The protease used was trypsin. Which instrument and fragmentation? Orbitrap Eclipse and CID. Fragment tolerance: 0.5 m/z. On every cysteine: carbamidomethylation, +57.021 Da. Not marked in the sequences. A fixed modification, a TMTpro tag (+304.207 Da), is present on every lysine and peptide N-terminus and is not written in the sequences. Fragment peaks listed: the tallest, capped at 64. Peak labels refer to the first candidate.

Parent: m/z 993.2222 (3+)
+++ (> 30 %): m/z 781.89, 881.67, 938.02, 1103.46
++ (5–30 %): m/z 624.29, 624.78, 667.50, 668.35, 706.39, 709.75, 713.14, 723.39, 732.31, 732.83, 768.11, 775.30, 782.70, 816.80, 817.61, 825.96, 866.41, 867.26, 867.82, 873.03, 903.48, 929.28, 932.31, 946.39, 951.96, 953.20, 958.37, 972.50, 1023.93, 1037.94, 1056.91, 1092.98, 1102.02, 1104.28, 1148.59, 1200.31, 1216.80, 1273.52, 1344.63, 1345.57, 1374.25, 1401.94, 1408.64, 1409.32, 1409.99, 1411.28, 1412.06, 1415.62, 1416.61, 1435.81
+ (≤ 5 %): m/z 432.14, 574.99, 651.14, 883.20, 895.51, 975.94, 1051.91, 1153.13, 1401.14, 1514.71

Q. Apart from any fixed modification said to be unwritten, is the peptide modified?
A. No.

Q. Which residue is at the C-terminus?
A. That is arginine (R).

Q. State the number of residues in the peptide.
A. 21 residues long.

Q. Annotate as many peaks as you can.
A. 432.14 y3, 775.30 y6, 903.48 y7, 1103.46 y9, 1344.63 y11, 1415.62 y12, 1514.71 y13, 1148.59 b5, 574.99 b5(2+), 624.78 b6(2+), 732.31 b8(2+), 781.89 b9(2+), 817.61 b10(2+), 881.67 b11(2+), 938.02 b12(2+), 1037.94 b14(2+), 1102.02 b15(2+), 1273.52 b18(2+), 1092.98 b15-H2O(2+), 1200.31 b17-H2O(2+), 1435.81 a8, 866.41 b2 or y15(2+), 1104.28 y9 M+1, 1345.57 y11 M+1, 1416.61 y12 M+1

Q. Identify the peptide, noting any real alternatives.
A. EKPGQVSEVAQLISQTLEQER (confidence 99%)